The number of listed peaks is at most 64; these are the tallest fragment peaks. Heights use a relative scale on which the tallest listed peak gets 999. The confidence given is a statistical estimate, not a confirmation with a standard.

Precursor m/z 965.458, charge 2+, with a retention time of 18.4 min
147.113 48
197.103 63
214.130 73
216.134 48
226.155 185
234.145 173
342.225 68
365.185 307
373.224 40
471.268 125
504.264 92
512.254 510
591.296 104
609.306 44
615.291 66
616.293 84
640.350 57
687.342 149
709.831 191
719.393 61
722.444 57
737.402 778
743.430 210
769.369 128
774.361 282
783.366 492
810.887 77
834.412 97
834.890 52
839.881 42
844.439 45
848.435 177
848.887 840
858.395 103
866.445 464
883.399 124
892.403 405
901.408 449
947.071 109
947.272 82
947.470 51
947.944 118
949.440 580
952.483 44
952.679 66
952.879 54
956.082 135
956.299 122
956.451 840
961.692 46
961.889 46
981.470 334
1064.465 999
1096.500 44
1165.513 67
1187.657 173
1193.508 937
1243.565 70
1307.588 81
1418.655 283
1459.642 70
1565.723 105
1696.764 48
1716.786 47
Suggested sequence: GRKESEFDDEPKFMSK 99%
Mods: none
Chemical formula: C83H128N22O29S
Calculated mass: 1928.8938 Da
Bond coverage: 13 of 15
From protein: Thyroid hormone receptor-associated protein 3 (THRAP3, Q9Y2W1)
Protein positions: 440-455
Taxon: Homo sapiens
Observed mass: 1928.901 Da
Stretches of unproven order: G1-R2, S5-E6
Fragment assignments: 1064.47 b9 | 1193.51 b10 | 848.89 b14(2+) | 956.45 precursor-18(2+) | 737.40 y6 | 949.44 b8 | 512.25 y4 | 783.37 b13(2+) | 866.45 y7 | 892.40 b15(2+) | 981.47 y8 | 365.19 y3 | 1418.66 b12 | 774.36 b13-18(2+) | 709.83 b12(2+) | 226.16 internal PK | 848.44 y7-18 | 234.15 y2 | 687.34 b6 | 471.27 b4 | 883.40 b15-18(2+) | 1565.72 b13 | 591.30 internal PKFMS | 834.41 b7 | 504.26 internal PKFM | 214.13 b2 | 1243.57 y10 | 1459.64 y12 | 342.23 b3 | 1165.51 a10 | 197.10 b2-17 | 719.39 y6-18 | 640.35 y5 | 1696.76 b14 | 147.11 y1 | 216.13 y2-18 | 1716.79 y14 | 1096.50 y9 | 839.88 b14-18(2+) | 373.22 internal PKF

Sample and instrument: The sample was sourced from Homo sapiens. Sample conditions: strain: HEK293T; material: cells; treatment: control immunoprecipitation. The protein sample was treated with trypsin for digestion. Fragmentation = HCD.